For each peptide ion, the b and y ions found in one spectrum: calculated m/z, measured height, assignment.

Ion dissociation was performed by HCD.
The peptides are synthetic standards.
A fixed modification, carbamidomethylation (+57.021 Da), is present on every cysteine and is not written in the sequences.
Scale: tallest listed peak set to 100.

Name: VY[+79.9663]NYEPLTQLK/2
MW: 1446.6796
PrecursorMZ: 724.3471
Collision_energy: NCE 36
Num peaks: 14
147.113 16 y1
260.197 16 y2
343.105 64 b2
388.255 11 y3
457.148 61 b3
489.303 33 y4
602.387 6 y5
620.212 11 b4
699.440 100 y6
749.254 6 b5
828.483 17 y7
991.546 13 y8
1105.589 13 y9
1348.618 5 y10

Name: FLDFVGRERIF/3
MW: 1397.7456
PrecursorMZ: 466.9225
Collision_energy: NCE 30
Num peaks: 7
166.086 3 y1
261.160 4 b2
376.187 1 b3
438.756 5 y7++
512.290 29 y8++
569.804 100 y9++
626.346 51 y10++

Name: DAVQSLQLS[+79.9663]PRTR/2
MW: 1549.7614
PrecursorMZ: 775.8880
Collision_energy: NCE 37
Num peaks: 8
175.119 100 y1
187.071 83 b2
276.167 29 y2
286.140 88 b3
414.198 49 b4
501.230 22 b5
529.320 89 y4
614.314 19 b6